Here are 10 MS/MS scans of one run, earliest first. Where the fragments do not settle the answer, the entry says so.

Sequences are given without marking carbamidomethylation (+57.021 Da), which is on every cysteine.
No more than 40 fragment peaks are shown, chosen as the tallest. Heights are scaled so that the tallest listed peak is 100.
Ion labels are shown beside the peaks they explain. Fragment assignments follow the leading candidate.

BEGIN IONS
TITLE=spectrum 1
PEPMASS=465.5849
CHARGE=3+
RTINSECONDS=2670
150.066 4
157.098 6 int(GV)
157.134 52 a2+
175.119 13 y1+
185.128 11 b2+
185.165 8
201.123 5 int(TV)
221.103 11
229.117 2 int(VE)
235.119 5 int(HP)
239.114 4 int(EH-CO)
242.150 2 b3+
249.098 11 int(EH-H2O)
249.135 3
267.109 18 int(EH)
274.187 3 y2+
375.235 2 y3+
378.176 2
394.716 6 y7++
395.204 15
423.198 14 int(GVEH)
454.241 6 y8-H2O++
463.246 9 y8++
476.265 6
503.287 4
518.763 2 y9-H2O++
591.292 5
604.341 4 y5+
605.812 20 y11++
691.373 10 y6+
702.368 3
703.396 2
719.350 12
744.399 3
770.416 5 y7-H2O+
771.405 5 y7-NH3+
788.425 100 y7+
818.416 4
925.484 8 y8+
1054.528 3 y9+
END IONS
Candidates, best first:
#1 ALGVEHPSTQTVR - 0.99
Probable co-eluting peptide: IVQDAMVR (2+), giving 476.27 y4+, 591.29 y5+, 719.35 y6+, 818.42 y7+

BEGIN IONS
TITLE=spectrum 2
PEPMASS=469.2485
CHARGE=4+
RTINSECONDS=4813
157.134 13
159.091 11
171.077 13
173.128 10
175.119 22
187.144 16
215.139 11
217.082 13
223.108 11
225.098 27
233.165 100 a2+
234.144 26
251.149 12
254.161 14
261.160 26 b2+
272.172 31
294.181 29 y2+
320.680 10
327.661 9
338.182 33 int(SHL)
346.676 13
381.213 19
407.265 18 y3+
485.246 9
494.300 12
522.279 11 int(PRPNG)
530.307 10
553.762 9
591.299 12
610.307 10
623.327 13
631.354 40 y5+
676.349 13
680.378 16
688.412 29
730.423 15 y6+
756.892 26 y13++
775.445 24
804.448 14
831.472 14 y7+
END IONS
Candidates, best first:
#1 FLTPRPNGCTVSHLFK - 0.90

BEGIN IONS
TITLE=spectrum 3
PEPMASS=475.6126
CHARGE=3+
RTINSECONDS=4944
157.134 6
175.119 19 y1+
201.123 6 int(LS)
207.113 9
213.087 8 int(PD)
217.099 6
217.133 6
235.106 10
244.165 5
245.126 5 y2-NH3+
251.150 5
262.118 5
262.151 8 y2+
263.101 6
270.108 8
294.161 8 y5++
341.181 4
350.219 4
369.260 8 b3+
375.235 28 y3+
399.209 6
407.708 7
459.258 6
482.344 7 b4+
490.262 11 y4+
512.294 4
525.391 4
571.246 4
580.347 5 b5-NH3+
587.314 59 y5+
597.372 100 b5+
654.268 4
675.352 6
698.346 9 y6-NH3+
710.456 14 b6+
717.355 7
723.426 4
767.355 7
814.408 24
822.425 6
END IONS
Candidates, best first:
#1 RVILDIQPDLSR - 0.99

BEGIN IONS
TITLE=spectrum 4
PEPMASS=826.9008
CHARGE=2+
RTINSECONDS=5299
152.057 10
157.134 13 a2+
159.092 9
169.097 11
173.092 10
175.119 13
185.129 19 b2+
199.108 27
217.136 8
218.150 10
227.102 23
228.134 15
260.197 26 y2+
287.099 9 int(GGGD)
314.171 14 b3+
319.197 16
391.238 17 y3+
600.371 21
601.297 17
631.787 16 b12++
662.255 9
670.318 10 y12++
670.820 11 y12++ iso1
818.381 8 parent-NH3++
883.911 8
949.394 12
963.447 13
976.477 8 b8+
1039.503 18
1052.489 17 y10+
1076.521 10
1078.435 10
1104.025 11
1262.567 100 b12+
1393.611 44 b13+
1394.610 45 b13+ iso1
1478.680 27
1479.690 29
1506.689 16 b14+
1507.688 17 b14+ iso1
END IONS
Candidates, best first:
#1 LAEMRPFMGGGDMIK - 0.99

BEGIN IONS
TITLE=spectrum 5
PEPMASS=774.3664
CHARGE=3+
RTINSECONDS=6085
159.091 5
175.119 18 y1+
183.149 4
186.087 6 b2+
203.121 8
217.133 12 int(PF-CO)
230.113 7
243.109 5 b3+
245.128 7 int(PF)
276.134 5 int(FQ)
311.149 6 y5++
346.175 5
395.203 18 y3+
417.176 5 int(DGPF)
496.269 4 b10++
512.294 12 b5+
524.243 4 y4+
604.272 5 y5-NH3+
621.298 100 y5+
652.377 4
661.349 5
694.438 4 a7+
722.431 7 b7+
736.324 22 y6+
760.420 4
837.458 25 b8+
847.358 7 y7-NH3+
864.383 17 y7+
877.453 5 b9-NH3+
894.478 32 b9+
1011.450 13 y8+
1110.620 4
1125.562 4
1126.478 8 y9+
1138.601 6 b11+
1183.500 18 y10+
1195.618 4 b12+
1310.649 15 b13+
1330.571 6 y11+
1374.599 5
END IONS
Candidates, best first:
#1 ANGLRPIDGPFGDFQDPEGYR - 0.99

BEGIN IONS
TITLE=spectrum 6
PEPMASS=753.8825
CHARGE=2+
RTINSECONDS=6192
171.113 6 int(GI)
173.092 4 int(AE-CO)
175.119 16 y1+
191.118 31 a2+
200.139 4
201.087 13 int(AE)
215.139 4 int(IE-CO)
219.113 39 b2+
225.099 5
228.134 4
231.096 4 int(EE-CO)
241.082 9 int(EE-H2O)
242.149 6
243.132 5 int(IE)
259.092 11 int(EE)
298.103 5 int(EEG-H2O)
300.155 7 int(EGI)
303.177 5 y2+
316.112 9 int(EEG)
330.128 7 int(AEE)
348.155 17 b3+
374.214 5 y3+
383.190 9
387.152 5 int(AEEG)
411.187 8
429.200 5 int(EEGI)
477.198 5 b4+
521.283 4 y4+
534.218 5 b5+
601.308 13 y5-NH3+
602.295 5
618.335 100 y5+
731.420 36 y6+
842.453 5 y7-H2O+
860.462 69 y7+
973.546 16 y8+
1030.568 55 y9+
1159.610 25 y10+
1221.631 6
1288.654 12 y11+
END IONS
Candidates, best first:
#1 FAEEGIEIPFAQR - 0.99

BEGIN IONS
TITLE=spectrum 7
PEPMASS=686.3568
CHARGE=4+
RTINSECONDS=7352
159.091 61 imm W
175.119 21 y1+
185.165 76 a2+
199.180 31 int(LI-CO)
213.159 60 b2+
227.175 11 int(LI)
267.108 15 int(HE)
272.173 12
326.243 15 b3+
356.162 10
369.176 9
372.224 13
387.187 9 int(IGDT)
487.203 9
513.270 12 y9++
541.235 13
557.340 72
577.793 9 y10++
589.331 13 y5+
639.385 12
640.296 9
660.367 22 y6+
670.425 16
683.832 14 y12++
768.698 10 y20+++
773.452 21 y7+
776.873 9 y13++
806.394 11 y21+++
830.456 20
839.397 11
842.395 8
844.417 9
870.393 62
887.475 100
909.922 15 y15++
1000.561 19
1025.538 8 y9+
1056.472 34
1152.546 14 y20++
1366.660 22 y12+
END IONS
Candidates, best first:
#1 IVLIGDTLVHEWPDEHDLATIAER - 0.99

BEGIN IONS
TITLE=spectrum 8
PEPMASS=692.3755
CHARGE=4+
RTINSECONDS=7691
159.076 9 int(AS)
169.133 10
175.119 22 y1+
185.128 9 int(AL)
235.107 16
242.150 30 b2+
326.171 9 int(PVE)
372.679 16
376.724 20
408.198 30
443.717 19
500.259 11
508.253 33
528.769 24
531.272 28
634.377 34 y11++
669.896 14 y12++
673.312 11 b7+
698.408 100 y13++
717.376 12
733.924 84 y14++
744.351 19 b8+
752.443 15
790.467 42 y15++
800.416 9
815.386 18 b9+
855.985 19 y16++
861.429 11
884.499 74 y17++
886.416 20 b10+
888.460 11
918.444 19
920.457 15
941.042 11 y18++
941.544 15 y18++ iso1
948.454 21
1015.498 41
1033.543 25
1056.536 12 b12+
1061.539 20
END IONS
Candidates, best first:
#1 IQASSDAAAALGMLAGAPVELNVTALRR - 0.90

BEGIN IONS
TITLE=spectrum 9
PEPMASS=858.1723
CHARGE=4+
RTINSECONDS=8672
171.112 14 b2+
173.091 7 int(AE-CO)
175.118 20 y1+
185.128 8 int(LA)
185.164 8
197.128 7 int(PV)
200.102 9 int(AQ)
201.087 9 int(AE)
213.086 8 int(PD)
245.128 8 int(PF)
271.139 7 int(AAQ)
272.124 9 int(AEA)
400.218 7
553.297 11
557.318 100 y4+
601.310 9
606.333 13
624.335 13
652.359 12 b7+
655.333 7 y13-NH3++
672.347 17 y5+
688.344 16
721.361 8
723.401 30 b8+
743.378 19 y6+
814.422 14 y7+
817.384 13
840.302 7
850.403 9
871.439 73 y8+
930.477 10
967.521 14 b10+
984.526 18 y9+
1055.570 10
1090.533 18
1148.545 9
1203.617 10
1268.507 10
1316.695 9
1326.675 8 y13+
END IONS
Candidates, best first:
#1 VAVGPDLAPFYSDDDSAAQALAEAALGAADPVWR - 0.90

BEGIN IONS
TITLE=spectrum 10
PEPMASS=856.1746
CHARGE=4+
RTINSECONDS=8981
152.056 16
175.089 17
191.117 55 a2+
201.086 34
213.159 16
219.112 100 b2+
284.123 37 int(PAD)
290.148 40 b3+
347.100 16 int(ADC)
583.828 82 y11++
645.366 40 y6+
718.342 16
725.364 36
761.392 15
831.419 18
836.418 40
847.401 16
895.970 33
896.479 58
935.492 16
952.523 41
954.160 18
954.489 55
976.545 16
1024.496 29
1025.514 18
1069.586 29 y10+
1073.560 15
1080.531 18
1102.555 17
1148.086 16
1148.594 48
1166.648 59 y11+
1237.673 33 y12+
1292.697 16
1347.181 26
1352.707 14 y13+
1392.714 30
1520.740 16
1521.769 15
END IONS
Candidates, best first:
#1 FAAEGSPADCVLAGLHDVMKDAPPDLVLSGVNR - 0.60

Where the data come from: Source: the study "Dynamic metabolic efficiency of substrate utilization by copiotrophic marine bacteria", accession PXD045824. Organisms in this study: Alteromonas macleodii and Ruegeria pomeroyi DSS-3. The sample: strain: DSS-3; material: cells; medium: glucose + acetate. Protein cleavage by trypsin. Acquisition was done on Orbitrap Fusion.